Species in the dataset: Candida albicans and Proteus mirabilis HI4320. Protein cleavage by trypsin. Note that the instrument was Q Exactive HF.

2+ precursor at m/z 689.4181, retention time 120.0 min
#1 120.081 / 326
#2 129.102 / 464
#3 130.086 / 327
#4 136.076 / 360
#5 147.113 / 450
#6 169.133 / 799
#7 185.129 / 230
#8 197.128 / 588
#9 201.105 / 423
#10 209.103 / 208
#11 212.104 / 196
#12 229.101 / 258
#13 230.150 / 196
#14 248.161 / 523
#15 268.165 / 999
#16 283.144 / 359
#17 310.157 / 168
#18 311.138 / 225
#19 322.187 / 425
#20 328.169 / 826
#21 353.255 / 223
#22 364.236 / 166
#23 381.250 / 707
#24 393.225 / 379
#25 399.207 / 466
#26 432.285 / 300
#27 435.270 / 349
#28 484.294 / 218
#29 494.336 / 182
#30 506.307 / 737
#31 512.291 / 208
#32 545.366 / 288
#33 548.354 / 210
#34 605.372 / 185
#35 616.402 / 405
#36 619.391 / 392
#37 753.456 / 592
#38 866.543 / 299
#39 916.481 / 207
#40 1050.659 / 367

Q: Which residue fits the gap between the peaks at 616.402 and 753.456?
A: Spacing 137.054 -> histidine (H), residue mass 137.059.

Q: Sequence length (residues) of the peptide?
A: 13 amino acid residues.

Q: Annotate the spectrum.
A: 129.102 [y(1)-H2O] | 130.086 [y(1)-NH3] | 147.113 [y(1)] | 169.133 [PV-CO internal] | 185.129 [AL internal] | 197.128 [PV internal] | 201.105 [a(2)] | 209.103 [HA internal] | 229.101 [b(2)] | 230.150 [y(2)-H2O] | 248.161 [y(2)] | 268.165 [PVA internal] | 310.157 [b(3)-H2O] | 322.187 [IHA internal] | 328.169 [b(3)] | 364.236 [LIH internal] | 381.250 [PVAL internal] | 393.225 [HALA internal] | 399.207 [b(4)] | 432.285 [y(4)] | 435.270 [ALIH internal] | 484.294 [a(5)] | 494.336 [PVALI internal] | 512.291 [b(5)] | 545.366 [y(5)] | 616.402 [y(6)] | 753.456 [y(7)] | 866.543 [y(8)] | 1050.659 [y(10)]

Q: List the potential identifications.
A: MPVALIHALALTK (confident, 99%)

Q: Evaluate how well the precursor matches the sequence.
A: The expected m/z is 689.4180, making the error +0.2 ppm.